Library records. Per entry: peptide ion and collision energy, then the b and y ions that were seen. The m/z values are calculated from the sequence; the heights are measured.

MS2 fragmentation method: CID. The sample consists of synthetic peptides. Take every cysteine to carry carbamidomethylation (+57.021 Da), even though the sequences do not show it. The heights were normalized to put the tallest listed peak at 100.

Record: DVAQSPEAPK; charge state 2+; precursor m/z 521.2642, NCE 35
147.113 = 1 "y1"
215.103 = 48 "b2"
244.166 = 31 "y2"
271.153 = 1 "y5^2"
286.140 = 28 "b3"
314.669 = 1 "y6^2"
315.203 = 10 "y3"
378.698 = 5 "y7^2"
414.198 = 100 "b4"
414.217 = 100 "y8^2"
444.245 = 1 "y4"
463.751 = 3 "y9^2"
501.230 = 23 "b5"
541.298 = 37 "y5"
598.283 = 1 "b6"
628.330 = 93 "y6"
727.326 = 6 "b7"
756.389 = 44 "y7"
798.363 = 36 "b8"
827.426 = 87 "y8"
895.416 = 1 "b9"

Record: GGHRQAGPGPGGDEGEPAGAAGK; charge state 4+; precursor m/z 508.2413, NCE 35
147.113 = 1 "y1"
179.428 = 1 "b5^3"
202.119 = 1 "y5^2"
203.107 = 1 "b6^3"
204.134 = 1 "y2"
252.109 = 1 "b3"
254.465 = 1 "b8^3"
273.472 = 1 "b9^3"
275.171 = 1 "y3"
286.164 = 62 "y7^2"
304.157 = 1 "b6^2"
305.823 = 1 "b10^3"
324.830 = 1 "b11^3"
332.667 = 1 "b7^2"
343.837 = 1 "b12^3"
346.208 = 1 "y4"
350.685 = 1 "y8^2"
379.196 = 1 "y9^2"
381.194 = 1 "b8^2"
382.180 = 1 "b13^3"
403.230 = 5 "y5"
408.210 = 1 "b4"
409.704 = 1 "b9^2"
425.194 = 5 "b14^3"
444.201 = 10 "b15^3"
458.231 = 1 "b10^2"
474.267 = 5 "y6"
487.215 = 100 "b16^3"
501.230 = 1 "y11^2"
515.252 = 1 "b12^2"
519.566 = 2 "b17^3"
529.741 = 1 "y12^2"
536.269 = 1 "b5"
543.245 = 4 "b18^3"
558.252 = 1 "y13^2"
562.252 = 1 "b19^3"
571.320 = 49 "y7"
585.931 = 2 "b20^3"
593.619 = 1 "y20^3"
606.778 = 2 "y14^2"
628.617 = 1 "b22^3"
635.289 = 1 "y15^2"
637.287 = 21 "b14^2"
639.305 = 2 "y21^3"
658.312 = 1 "y22^3"
664.327 = 1 "b7"
665.798 = 15 "b15^2"
700.362 = 1 "y8"
730.319 = 78 "b16^2"
757.384 = 2 "y9"
761.380 = 1 "b8"
778.845 = 1 "b17^2"
811.874 = 1 "y19^2"
818.402 = 1 "b9"
842.875 = 1 "b19^2"
878.393 = 1 "b20^2"
886.427 = 1 "y10"
915.454 = 1 "b10"
986.965 = 1 "y22^2"
1029.497 = 1 "b12"

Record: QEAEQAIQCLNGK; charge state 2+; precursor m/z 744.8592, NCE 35
258.108 = 6 "b2"
318.177 = 16 "y3"
329.146 = 9 "b3"
360.179 = 1 "y6^2"
416.721 = 1 "y7^2"
431.261 = 9 "y4"
452.239 = 2 "y8^2"
458.188 = 8 "b4"
516.269 = 5 "y9^2"
580.790 = 7 "y10^2"
586.247 = 6 "b5"
591.292 = 45 "y5"
616.309 = 5 "y11^2"
657.284 = 10 "b6"
719.350 = 100 "y6"
770.368 = 15 "b7"
832.435 = 39 "y7"
898.427 = 13 "b8"
903.472 = 43 "y8"
1031.530 = 23 "y9"
1058.457 = 5 "b9"
1160.573 = 12 "y10"
1171.541 = 8 "b10"
1231.610 = 15 "y11"
1285.584 = 9 "b11"
1342.606 = 2 "b12"
1360.653 = 1 "y12"

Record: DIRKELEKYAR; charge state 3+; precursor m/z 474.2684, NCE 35
175.119 = 11 "y1"
205.113 = 1 "y3^2"
229.118 = 5 "b2"
246.156 = 12 "y2"
257.161 = 1 "b4^2"
269.161 = 15 "y4^2"
321.682 = 6 "b5^2"
333.682 = 3 "y5^2"
378.224 = 8 "b6^2"
385.219 = 11 "b3"
390.224 = 61 "y6^2"
409.219 = 100 "y3"
442.745 = 10 "b7^2"
454.745 = 13 "y7^2"
506.793 = 35 "b8^2"
513.314 = 11 "b4"
518.793 = 9 "y8^2"
537.314 = 70 "y4"
588.325 = 13 "b9^2"
596.844 = 17 "y9^2"
623.843 = 5 "b10^2"
642.357 = 23 "b5"
653.385 = 2 "y10^2"
666.357 = 26 "y5"
755.441 = 9 "b6"
779.441 = 5 "y6"
884.484 = 21 "b7"
908.484 = 1 "y7"
1012.579 = 1 "b8"
1036.579 = 1 "y8"

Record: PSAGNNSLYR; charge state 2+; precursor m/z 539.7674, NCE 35
175.119 = 7 "y1"
185.092 = 13 "b2"
256.129 = 5 "b3"
313.151 = 4 "b4"
326.674 = 1 "y5^2"
338.182 = 21 "y2"
383.696 = 1 "y6^2"
412.206 = 1 "y7^2"
427.194 = 5 "b5"
447.725 = 5 "y8^2"
451.266 = 12 "y3"
491.241 = 8 "y9^2"
538.298 = 1 "y4"
541.237 = 1 "b6"
628.269 = 1 "b7"
652.341 = 22 "y5"
741.353 = 2 "b8"
766.384 = 17 "y6"
823.406 = 60 "y7"
894.443 = 100 "y8"
904.416 = 4 "b9"
981.475 = 65 "y9"

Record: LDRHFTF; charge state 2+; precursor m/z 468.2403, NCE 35
166.086 = 5 "y1"
229.118 = 2 "b2"
261.643 = 1 "b4^2"
267.134 = 18 "y2"
276.134 = 1 "y4^2"
335.177 = 15 "b5^2"
354.185 = 20 "y5^2"
385.701 = 100 "b6^2"
411.698 = 4 "y6^2"
414.202 = 3 "y3"
522.278 = 17 "b4"
551.261 = 2 "y4"
669.347 = 31 "b5"
707.362 = 4 "y5"
770.394 = 7 "b6"
822.389 = 2 "y6"

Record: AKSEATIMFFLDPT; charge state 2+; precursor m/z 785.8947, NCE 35
287.171 = 1 "b3"
332.145 = 16 "y3"
351.195 = 1 "b7^2"
416.214 = 2 "b4"
445.229 = 3 "y4"
487.251 = 4 "b5"
490.250 = 1 "b9^2"
563.784 = 1 "b10^2"
588.299 = 7 "b6"
592.298 = 28 "y5"
620.326 = 3 "b11^2"
677.839 = 5 "b12^2"
701.383 = 40 "b7"
726.366 = 4 "b13^2"
739.366 = 25 "y6"
750.376 = 2 "y13^2"
832.423 = 28 "b8"
870.407 = 27 "y7"
979.492 = 53 "b9"
983.491 = 6 "y8"
1084.538 = 5 "y9"
1126.560 = 18 "b10"
1155.575 = 2 "y10"
1239.644 = 39 "b11"
1284.618 = 1 "y11"
1354.671 = 100 "b12"
1371.650 = 3 "y12"

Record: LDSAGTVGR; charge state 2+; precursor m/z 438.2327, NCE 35
175.119 = 4 "y1"
216.632 = 1 "y4^2"
229.118 = 45 "b2"
232.140 = 11 "y2"
245.143 = 1 "y5^2"
316.150 = 15 "b3"
324.177 = 8 "y7^2"
331.209 = 19 "y3"
381.691 = 2 "y8^2"
387.187 = 16 "b4"
432.257 = 35 "y4"
444.209 = 1 "b5"
489.278 = 100 "y5"
545.257 = 5 "b6"
560.315 = 20 "y6"
644.325 = 5 "b7"
647.347 = 86 "y7"
701.346 = 2 "b8"
762.374 = 12 "y8"

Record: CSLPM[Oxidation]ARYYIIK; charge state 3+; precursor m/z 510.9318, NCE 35
147.113 = 1 "y1"
187.144 = 1 "y3^2"
248.070 = 6 "b2"
260.197 = 2 "y2"
350.207 = 1 "y5^2"
361.154 = 8 "b3"
373.281 = 1 "y3"
458.207 = 1 "b4"
463.777 = 2 "y7^2"
536.344 = 1 "y4"
537.294 = 3 "y8^2"
579.757 = 3 "b9^2"
585.821 = 100 "y9^2"
605.242 = 1 "b5"
636.299 = 6 "b10^2"
642.363 = 55 "y10^2"
685.879 = 24 "y11^2"
692.841 = 2 "b11^2"
699.408 = 1 "y5"
832.380 = 1 "b7"
855.509 = 1 "y6"
926.546 = 1 "y7"
995.444 = 1 "b8"
1073.581 = 1 "y8"
1158.507 = 1 "b9"
1271.591 = 1 "b10"

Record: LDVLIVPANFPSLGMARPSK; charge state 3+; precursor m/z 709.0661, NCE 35
229.118 = 1 "b2"
234.145 = 1 "y2"
244.153 = 1 "y4^2"
328.187 = 11 "b3"
331.198 = 1 "y3"
345.192 = 1 "y6^2"
430.245 = 1 "y8^2"
441.271 = 15 "b4"
487.299 = 1 "y4"
522.287 = 1 "y10^2"
554.355 = 23 "b5"
558.336 = 1 "y5"
652.843 = 2 "y12^2"
653.423 = 23 "b6"
688.361 = 3 "y13^2"
736.888 = 87 "y14^2"
786.422 = 100 "y15^2"
821.513 = 1 "b8"
842.964 = 92 "y16^2"
859.482 = 1 "y8"
898.000 = 1 "b17^2"
899.506 = 43 "y17^2"
935.556 = 1 "b9"
946.514 = 2 "y9"
946.527 = 2 "b18^2"
949.040 = 10 "y18^2"
1006.554 = 4 "y19^2"
1043.567 = 1 "y10"
1082.625 = 1 "b10"
1179.677 = 1 "b11"
1190.635 = 1 "y11"
1436.815 = 1 "b14"

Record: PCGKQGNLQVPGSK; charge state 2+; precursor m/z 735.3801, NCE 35
234.145 = 2 "y2"
258.091 = 6 "b2"
291.166 = 5 "y3"
315.112 = 2 "b3"
364.719 = 1 "y7^2"
388.219 = 99 "y4"
421.740 = 1 "y8^2"
428.211 = 1 "b8^2"
443.207 = 10 "b4"
450.251 = 1 "y9^2"
487.287 = 12 "y5"
514.280 = 1 "y10^2"
541.774 = 2 "b10^2"
571.266 = 12 "b5"
578.328 = 3 "y11^2"
590.301 = 1 "b11^2"
606.838 = 4 "y12^2"
615.346 = 5 "y6"
618.811 = 1 "b12^2"
628.287 = 2 "b6"
662.327 = 4 "b13^2"
686.854 = 16 "y13^2"
728.430 = 5 "y7"
742.330 = 2 "b7"
842.473 = 3 "y8"
855.414 = 8 "b8"
899.495 = 18 "y9"
983.473 = 13 "b9"
1027.553 = 15 "y10"
1082.541 = 100 "b10"
1155.648 = 2 "y11"
1179.594 = 1 "b11"
1212.670 = 11 "y12"
1236.615 = 1 "b12"
1323.647 = 1 "b13"
1372.700 = 1 "y13"

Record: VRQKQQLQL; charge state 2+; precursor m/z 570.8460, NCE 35
256.177 = 15 "b2"
260.160 = 15 "y2"
320.698 = 4 "b5^2"
373.245 = 7 "y3"
384.235 = 20 "b3"
384.727 = 20 "b6^2"
441.269 = 37 "b7^2"
443.261 = 1 "y7^2"
501.303 = 7 "y4"
505.299 = 100 "b8^2"
512.330 = 43 "b4"
521.312 = 6 "y8^2"
629.362 = 7 "y5"
640.389 = 36 "b5"
757.457 = 3 "y6"
768.448 = 37 "b6"
881.532 = 81 "b7"
885.515 = 7 "y7"
1009.590 = 1 "b8"
1041.616 = 1 "y8"